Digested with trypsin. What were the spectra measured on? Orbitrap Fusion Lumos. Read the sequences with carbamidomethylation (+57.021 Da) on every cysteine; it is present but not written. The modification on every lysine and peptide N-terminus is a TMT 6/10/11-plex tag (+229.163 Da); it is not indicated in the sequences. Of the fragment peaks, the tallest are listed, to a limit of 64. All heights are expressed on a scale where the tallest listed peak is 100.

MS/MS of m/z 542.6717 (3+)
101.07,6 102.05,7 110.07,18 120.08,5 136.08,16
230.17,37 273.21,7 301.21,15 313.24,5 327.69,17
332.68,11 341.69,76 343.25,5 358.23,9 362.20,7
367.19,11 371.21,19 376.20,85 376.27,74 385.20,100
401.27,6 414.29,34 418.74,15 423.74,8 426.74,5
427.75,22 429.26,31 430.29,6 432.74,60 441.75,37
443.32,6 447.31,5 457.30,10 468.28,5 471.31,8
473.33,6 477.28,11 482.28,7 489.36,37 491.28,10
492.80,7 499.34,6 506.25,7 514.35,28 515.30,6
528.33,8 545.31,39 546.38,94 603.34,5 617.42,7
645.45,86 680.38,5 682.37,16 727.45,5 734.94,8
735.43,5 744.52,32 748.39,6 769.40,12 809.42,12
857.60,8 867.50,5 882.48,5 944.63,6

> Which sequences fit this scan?
1. SIN(deam)HSLVVGLK | 98%

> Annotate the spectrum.
385.20 [b5 2+], 546.38 [y3], 645.45 [y4], 376.20 [b5-H2O 2+], 341.69 [b4 2+], 376.27 [y1], 432.74 [b6-H2O 2+], 545.31 [b3], 230.17 [cleaved tag], 441.75 [b6 2+], 489.36 [y2], 744.52 [y5], 110.07 [imm H], 682.37 [b4], 769.40 [b5], 332.68 [b4-H2O 2+], 491.28 [b7 2+], 857.60 [y6], 482.28 [b7-H2O 2+], 430.29 [b2], 944.63 [y7], 882.48 [b6]

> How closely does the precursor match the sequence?
The deviation from the calculated m/z of 542.6712 is +0.9 ppm.

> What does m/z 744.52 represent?
The peak at m/z 744.52 is y5: the last 5 residues (VVGLK), charge 1+.

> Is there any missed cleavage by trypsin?
None present.

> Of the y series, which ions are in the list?
y1, y2, y3, y4, y5, y6 and y7.